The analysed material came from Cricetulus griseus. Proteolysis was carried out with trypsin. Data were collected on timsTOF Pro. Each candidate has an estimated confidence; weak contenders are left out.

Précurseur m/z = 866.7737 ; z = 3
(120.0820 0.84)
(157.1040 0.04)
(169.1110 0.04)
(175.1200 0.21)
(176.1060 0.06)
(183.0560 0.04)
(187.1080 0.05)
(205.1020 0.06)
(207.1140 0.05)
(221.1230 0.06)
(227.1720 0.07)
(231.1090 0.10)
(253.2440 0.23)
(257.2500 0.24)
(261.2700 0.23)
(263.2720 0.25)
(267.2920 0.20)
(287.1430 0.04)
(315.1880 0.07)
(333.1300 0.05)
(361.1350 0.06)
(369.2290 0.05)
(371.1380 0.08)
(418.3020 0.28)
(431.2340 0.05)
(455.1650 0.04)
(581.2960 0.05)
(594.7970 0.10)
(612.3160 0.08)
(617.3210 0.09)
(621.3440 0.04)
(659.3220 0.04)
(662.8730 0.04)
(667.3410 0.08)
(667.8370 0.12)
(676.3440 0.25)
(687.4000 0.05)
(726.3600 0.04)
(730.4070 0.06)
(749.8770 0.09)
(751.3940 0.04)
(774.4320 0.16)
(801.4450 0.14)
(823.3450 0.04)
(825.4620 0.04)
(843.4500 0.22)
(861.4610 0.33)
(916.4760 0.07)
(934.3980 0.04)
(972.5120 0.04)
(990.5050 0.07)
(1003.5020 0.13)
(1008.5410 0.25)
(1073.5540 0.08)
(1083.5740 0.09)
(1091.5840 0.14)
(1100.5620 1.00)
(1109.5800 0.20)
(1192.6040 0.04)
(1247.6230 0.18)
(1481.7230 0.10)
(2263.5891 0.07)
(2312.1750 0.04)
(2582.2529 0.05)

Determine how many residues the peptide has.
21 residues in total.

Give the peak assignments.
175.1200 [y1], 617.3210 [y5], 730.4070 [y6], 801.4450 [y7], 916.4760 [y8], 1003.5020 [y9], 1100.5620 [y10], 1247.6230 [y11], 418.3020 [b1], 687.4000 [b4], 774.4320 [b5], 861.4610 [b6], 1008.5410 [b7], 1109.5800 [b8], 843.4500 [b6-H2O], 990.5050 [b7-H2O], 1091.5840 [b8-H2O], 1481.7230 [b11-NH3], 120.0820 [imm F]

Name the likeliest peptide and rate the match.
- [+304.2071]-LPDGSSFTNQFPSDALLEEAR (confidence 0.99)

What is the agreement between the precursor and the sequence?
The m/z calculates to 866.7717, so the error is +2.3 ppm.

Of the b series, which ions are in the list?
b1, b4, b5, b6, b7 and b8.

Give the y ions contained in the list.
y1, y5, y6, y7, y8, y9, y10 and y11.

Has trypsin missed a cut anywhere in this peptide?
Missed cleavages: none.